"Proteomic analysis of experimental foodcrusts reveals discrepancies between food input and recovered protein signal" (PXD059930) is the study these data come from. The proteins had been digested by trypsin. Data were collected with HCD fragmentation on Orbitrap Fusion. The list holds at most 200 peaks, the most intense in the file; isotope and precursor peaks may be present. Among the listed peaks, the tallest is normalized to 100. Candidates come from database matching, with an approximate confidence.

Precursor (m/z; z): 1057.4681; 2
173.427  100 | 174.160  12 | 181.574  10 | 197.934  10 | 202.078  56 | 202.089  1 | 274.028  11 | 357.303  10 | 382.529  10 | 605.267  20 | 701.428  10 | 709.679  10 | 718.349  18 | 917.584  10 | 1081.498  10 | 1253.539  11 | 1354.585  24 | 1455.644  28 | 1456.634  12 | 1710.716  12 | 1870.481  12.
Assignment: GTGGVDTATTGDTFDISNNDR
Confidence in the match: fairly confident, 90%
Mods: none
Elemental formula: C84H132N26O38
Calculated monoisotopic mass: 2112.9196 Da
Mass error: +1.0 ppm
Intensity explained: 31%
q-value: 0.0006
Protein: Creatine kinase S-type, mitochondrial (ckmt2, A0ABM3EQD8)
Protein positions: 383-403
Taxon: Salmo salar
Measured neutral mass: 2112.922 Da
Ions assigned:
- 605.267: y5
- 718.349: y6
- 1081.498: y9
- 1253.539: y11
- 1354.585: y12
- 1455.644: y13
- 1710.716: b18